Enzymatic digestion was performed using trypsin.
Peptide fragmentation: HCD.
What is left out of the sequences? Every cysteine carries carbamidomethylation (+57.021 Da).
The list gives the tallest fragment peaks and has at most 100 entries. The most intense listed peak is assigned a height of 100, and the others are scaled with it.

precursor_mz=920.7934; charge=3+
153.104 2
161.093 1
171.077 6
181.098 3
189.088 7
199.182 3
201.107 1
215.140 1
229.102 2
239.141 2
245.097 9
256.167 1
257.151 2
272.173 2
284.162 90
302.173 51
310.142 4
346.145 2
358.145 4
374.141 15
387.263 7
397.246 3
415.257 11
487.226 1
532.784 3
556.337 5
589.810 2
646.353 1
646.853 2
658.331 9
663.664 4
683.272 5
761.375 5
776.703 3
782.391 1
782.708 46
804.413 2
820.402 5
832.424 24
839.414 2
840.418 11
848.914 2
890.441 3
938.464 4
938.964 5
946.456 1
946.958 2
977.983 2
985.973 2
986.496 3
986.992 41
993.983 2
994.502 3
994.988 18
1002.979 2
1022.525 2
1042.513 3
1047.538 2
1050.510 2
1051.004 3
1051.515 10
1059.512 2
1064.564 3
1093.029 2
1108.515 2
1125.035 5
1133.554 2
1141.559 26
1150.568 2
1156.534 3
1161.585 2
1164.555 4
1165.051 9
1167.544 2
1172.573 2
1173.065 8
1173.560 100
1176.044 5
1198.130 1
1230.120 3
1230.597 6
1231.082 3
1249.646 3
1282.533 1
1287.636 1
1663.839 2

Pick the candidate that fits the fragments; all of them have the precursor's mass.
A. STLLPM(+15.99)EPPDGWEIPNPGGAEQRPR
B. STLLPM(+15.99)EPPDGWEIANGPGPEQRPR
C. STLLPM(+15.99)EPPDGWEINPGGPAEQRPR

Option C: STLLPM(+15.99)EPPDGWEINPGGPAEQRPR.

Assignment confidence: 0.99
Peak assignments: 272.173 y2, 556.337 y4, 1064.564 y10, 532.784 y10²⁺, 589.810 y11²⁺, 646.353 y12²⁺, 1663.839 y15, 832.424 y15²⁺, 938.464 y17²⁺, 986.992 y18²⁺, 1051.515 y19²⁺, 1125.035 y20²⁺, 1173.560 y21²⁺, 820.402 y22³⁺, 189.088 b2, 302.173 b3, 415.257 b4, 1047.538 y10-NH3, 1161.585 y11-NH3, 977.983 y18-H2O²⁺, 1042.513 y19-H2O²⁺, 1093.029 y20-CH4SO²⁺, 1141.559 y21-CH4SO²⁺, 1164.555 y21-H2O²⁺, 1165.051 y21-NH3²⁺, 171.077 b2-H2O, 284.162 b3-H2O, 397.246 b4-H2O, 161.093 a2, 387.263 a4, 215.140 TL internal, 245.097 PM(+15.99) internal, 310.142 PPD internal, 374.141 PM(+15.99)E internal, 487.226 LPM(+15.99)E internal, 683.272 PM(+15.99)EPPD internal, 646.853 y12²⁺+i, 938.964 y17²⁺+i